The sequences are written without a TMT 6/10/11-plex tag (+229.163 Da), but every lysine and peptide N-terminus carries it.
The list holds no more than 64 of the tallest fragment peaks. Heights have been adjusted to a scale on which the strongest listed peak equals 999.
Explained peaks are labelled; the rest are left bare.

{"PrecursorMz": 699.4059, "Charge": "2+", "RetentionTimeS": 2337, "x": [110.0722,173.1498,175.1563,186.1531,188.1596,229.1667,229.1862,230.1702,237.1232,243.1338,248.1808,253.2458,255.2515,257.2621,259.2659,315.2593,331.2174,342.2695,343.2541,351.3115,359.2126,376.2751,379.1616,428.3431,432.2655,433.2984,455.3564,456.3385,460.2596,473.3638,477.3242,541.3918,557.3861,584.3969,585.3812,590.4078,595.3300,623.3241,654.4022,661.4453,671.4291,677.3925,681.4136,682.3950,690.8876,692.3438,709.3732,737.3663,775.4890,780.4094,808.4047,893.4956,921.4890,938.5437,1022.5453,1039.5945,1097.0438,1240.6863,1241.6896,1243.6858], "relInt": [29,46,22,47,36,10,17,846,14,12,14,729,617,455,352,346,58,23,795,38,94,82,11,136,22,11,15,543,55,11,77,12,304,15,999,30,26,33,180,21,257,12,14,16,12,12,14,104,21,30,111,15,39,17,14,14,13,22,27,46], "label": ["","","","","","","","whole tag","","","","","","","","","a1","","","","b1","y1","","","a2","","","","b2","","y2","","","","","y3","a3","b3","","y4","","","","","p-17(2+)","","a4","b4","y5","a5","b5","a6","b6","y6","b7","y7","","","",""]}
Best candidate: ETYNAITK, fairly confident, 90%
PTMs: only the fixed ones
Molecular formula: C57[13C]8H106N12[15N]2O19
Theoretical neutral mass: 1396.7968 Da
Error: +0.3 ppm
Explained intensity: 22%
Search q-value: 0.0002
Source protein: Aconitate hydratase (KIW84_024425, A0A9D4YK54)
Species: Pisum sativum
Order not shown by the fragments: none

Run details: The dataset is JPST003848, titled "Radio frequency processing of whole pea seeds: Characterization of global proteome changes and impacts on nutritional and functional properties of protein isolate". The specimen is from Lathyrus oleraceus subsp. oleraceus. Sample details: material: seed protein isolate. Cleaved with trypsin. Source instrument: Q Exactive.